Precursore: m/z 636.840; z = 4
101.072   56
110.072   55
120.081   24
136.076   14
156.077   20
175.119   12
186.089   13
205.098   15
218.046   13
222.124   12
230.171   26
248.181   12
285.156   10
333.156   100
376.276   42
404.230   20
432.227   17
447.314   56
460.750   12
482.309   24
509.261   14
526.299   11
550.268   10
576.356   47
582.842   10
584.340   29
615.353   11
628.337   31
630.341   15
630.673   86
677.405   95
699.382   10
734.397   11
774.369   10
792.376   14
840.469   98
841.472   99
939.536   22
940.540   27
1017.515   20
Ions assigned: 110.072: immonium H | 136.076: immonium Y | 156.077: y1 | 230.171: cleaved tag | 432.227: y7++ | 460.750: b6-H2O++ | 509.261: y9++ | 526.299: b7++ | 582.842: b8++ | 734.397: y6 | 1017.515: y9
Candidate: (tmt)-YLHGHTLIPEHPGEPRPEVH [leaning, 80%]
Measured neutral mass: 2543.331 Da

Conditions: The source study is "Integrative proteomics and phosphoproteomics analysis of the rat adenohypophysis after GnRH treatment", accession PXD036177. Sampled organism(s): Rattus norvegicus. Recorded for this sample: material: adenohypophysis; multiplexed conditions: negative control and GnRH (gonadorelin) treated. Proteins were digested with trypsin. Run on Q Exactive HF, fragmented with HCD.